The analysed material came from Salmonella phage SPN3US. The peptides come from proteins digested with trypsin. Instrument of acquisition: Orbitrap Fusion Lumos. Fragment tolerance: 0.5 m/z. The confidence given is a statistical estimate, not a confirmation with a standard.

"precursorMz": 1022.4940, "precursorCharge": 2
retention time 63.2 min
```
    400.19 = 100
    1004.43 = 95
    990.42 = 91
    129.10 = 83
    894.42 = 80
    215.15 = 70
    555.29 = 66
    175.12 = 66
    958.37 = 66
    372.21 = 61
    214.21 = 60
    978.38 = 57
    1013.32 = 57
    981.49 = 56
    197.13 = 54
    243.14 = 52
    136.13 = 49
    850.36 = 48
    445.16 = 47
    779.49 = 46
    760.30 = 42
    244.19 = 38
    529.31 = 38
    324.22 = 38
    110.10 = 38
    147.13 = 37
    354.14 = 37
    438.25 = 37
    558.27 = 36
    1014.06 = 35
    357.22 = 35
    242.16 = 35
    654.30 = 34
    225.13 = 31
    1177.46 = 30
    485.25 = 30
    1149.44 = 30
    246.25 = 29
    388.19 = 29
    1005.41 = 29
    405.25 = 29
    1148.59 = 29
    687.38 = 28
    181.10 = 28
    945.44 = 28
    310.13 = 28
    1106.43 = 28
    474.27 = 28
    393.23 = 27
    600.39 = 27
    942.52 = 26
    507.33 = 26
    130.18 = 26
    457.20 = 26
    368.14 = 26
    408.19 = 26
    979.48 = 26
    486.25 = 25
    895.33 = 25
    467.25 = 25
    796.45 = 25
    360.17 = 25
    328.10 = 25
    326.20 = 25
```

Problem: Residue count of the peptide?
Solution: Residues: 17.

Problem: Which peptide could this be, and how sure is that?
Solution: QLYGLYEAQQYSAEPQR (confidence 0.99)

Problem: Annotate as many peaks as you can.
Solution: {"imm(Y)": 136.13, "y1": 175.12, "a2": 214.21, "b2-NH3": 225.13, "b2": 242.16, "b3-NH3": 388.19, "y3": 400.19, "b3": 405.25, "b4-NH3": 445.16, "y4": 529.31, "b5-NH3": 558.27, "y5": 600.39, "y11^2+": 654.30, "y6": 687.38, "y7": 850.36, "y16^2+": 958.37, "y8": 978.38, "y8 isotope": 979.48, "precursor-H2O^2+": 1013.32, "y9": 1106.43, "y10": 1177.46}

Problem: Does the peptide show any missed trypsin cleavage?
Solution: Zero missed sites.